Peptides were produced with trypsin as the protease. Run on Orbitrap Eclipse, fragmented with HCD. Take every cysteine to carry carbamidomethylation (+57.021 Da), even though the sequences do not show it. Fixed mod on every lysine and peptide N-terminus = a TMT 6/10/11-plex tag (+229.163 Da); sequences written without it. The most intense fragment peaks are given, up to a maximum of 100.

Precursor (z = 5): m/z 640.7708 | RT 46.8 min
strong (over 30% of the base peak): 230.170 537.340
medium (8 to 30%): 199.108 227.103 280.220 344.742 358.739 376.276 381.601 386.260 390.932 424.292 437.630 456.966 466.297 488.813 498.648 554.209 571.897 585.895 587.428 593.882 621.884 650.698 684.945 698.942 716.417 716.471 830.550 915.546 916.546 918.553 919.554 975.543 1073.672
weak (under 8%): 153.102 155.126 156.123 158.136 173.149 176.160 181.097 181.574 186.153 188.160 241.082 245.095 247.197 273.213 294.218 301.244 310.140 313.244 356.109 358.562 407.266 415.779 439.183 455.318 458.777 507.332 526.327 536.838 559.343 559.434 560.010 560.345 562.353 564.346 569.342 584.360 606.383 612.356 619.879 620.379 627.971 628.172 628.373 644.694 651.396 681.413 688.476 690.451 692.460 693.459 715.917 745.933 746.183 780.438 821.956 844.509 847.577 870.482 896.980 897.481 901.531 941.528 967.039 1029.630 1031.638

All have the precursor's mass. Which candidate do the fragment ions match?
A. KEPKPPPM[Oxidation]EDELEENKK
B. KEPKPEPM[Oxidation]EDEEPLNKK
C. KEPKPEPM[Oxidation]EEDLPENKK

C fits best. Ion types: b and y; matched: 11 for A, 16 for B and 21 for C.

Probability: 0.99
What each peak is:
* 376.28 = y1
* 847.58 = y3
* 424.29 = y3²⁺
* 488.81 = y4²⁺
* 1073.67 = y5
* 537.34 = y5²⁺
* 358.56 = y5³⁺
* 593.88 = y6²⁺
* 651.40 = y7²⁺
* 715.92 = y8²⁺
* 780.44 = y9²⁺
* 587.43 = b1
* 294.22 = b1²⁺
* 716.47 = b2
* 358.74 = b2²⁺
* 407.27 = b3²⁺
* 585.90 = b4²⁺
* 390.93 = b4³⁺
* 698.94 = b6²⁺
* 466.30 = b6³⁺
* 498.65 = b7³⁺
* 830.55 = y3-NH3
* 415.78 = y3-NH3²⁺
* 559.43 = a1
* 688.48 = a2
* 627.97 = precursor-CH4SO⁵⁺
* 584.36 = int EPK
* 681.41 = int EPKP
* 230.17 = tag ion
* 628.17 = precursor-CH4SO⁵⁺ 13C
* 628.37 = precursor-CH4SO⁵⁺ 13C2
* 716.42 = y8²⁺ 13C